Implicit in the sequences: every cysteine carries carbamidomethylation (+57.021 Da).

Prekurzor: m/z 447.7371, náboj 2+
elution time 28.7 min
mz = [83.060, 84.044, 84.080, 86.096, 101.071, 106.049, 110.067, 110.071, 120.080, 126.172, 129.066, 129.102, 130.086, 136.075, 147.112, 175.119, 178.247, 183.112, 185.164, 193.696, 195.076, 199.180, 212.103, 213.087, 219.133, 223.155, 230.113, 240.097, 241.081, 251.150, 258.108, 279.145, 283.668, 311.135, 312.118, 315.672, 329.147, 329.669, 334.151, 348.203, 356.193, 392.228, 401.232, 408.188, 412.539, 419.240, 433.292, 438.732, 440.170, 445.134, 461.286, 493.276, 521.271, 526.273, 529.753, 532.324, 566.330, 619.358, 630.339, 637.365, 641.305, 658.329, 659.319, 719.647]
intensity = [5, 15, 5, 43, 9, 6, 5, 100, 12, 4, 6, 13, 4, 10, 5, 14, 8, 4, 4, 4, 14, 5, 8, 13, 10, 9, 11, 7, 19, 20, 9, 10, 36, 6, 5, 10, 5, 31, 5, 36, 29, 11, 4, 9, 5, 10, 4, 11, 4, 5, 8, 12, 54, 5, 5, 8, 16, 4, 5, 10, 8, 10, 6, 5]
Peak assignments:
m/z 106.049: y1
m/z 219.133: y2
m/z 356.193: y3
m/z 566.330: y5
m/z 283.668: y5 2+
m/z 637.365: y6
m/z 258.108: b2
m/z 329.147: b3
m/z 619.358: y6-H2O
m/z 240.097: b2-H2O
m/z 241.081: b2-NH3
m/z 311.135: b3-H2O
m/z 312.118: b3-NH3
m/z 408.188: b4-H2O
m/z 521.271: b5-H2O
m/z 658.329: b6-H2O
m/z 659.319: b6-NH3
m/z 329.669: b6-H2O 2+
m/z 101.071: a1
m/z 230.113: a2
m/z 438.732: parent-H2O 2+
m/z 223.155: internal IH-CO
m/z 251.150: internal IH
m/z 348.203: internal PIH
m/z 419.240: internal APIH
m/z 461.286: internal PIHI
m/z 84.044: E-H2O immonium
m/z 86.096: L/I immonium
m/z 110.071: H immonium
Putative peptide: QEAPIHIS
Match probability: 95%
Monoisotopic mass: 893.4607 Da | Mass error: -1.2 ppm | Matched intensity: 68% | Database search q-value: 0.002 | Protein: Large ribosomal subunit protein uL24 (rplX, A0A0S3UJ97) | Species: Prevotella intermedia | Peptide ends: one end was not made by the enzyme

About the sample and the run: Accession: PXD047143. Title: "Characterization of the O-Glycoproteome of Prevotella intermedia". The analysed material came from Prevotella intermedia ATCC 25611 = DSM 20706. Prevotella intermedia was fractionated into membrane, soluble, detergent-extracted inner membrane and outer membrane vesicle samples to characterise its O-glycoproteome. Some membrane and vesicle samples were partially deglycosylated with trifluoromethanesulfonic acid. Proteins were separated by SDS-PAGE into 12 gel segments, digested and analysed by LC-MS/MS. Sample details: strain: ATCC 25611. Protease used: trypsin. Acquisition instrument: Orbitrap Fusion Lumos.